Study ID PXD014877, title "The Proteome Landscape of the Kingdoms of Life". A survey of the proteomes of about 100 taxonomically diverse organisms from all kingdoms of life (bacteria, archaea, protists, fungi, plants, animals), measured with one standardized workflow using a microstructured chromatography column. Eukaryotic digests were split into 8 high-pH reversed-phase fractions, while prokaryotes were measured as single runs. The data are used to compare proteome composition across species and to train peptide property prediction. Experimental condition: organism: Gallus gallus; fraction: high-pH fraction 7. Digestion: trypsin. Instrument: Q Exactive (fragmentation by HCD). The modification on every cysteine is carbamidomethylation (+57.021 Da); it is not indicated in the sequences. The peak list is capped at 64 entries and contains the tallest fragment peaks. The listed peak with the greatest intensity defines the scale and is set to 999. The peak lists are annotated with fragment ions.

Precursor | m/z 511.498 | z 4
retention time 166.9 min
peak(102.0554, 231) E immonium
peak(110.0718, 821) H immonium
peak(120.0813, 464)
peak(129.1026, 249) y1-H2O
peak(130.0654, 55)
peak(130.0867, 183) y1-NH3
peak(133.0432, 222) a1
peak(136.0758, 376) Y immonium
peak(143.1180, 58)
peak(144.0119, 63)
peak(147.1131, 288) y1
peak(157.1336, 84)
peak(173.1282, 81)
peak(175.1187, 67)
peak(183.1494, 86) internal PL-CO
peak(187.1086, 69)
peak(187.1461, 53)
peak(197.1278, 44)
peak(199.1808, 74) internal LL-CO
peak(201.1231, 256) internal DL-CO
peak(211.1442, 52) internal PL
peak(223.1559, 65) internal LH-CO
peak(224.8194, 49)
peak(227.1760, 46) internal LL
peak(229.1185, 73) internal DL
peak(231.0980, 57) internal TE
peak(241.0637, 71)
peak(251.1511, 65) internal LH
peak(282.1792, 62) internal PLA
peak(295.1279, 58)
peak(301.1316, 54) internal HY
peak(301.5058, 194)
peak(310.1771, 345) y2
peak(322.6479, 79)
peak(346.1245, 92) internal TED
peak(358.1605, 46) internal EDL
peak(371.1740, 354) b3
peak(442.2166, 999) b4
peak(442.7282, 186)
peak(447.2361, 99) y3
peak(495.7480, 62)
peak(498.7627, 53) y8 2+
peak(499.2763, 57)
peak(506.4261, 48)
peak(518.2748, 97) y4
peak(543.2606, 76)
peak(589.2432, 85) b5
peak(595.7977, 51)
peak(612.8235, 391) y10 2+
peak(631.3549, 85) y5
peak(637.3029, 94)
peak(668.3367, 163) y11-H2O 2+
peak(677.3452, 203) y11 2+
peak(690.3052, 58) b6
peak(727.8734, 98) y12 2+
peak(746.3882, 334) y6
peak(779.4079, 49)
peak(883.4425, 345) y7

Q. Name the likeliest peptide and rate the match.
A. CPLAM[+15.9949]TEDLLHDLAHYK [confident]

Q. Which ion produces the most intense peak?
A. What appears at m/z 442.2166 is b4, namely the first 4 residues (CPLA), charge 1+.

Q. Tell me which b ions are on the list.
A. b3, b4, b5 and b6.

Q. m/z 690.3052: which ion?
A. m/z 690.3052 represents b6, namely the first 6 residues (CPLAMT), charge 1+.

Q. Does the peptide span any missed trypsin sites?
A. No missed cleavages.